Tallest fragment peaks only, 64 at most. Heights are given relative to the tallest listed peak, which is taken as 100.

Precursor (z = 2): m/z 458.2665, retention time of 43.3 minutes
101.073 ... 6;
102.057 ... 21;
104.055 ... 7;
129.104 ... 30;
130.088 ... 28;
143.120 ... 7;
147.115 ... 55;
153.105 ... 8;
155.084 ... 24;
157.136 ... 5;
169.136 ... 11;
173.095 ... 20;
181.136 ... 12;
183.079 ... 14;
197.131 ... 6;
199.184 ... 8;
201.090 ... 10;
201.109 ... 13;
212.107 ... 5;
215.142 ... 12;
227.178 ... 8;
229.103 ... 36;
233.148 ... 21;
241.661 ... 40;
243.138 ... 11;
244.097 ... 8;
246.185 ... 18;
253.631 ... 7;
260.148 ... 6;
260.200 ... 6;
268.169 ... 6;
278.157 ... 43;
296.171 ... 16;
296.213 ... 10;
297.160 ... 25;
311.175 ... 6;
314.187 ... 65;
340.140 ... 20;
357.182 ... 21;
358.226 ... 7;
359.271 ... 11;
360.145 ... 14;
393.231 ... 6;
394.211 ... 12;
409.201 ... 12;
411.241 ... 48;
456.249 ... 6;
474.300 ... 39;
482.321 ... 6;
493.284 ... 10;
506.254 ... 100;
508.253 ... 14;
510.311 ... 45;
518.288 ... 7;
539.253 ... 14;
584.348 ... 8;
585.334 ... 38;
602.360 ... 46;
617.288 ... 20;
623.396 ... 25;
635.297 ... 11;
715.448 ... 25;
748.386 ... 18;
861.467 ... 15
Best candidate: EALQDLVK (very high)
Modified residues: none
Matched intensity: 34%
Bonds covered: 6 of 7
Neutral mass: 914.518 Da
Residues the ladder does not order: E1-A2
Fragment ions:
m/z 147.115: y1
m/z 602.360: y5
m/z 474.300: y4
m/z 585.334: y5-NH3
m/z 129.104: y1-H2O
m/z 130.088: y1-NH3
m/z 715.448: y6
m/z 357.182: int(LQD)
m/z 102.057: a1
m/z 173.095: a2
m/z 246.185: y2
m/z 539.253: b5-H2O
m/z 183.079: b2-H2O
m/z 359.271: y3
m/z 201.090: b2
m/z 584.348: y5-H2O
m/z 358.226: y6^2
m/z 101.073: immonium Q
m/z 456.249: int(QDLV)
Probable co-eluting peptide: KANPVILEPMMK (3+, m/z 457.60): y2 278.157, b3 314.187, y3 409.201, b4 411.241, y4 506.254, b5 510.311, b6 623.396, y5 635.297, y6 748.386, y7 861.467

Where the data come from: Experimental condition: material: bacterial cells; medium: meat simulation medium; time: exponential growth phase. The protease here was trypsin. Which instrument and fragmentation? Q Exactive HF-X and HCD.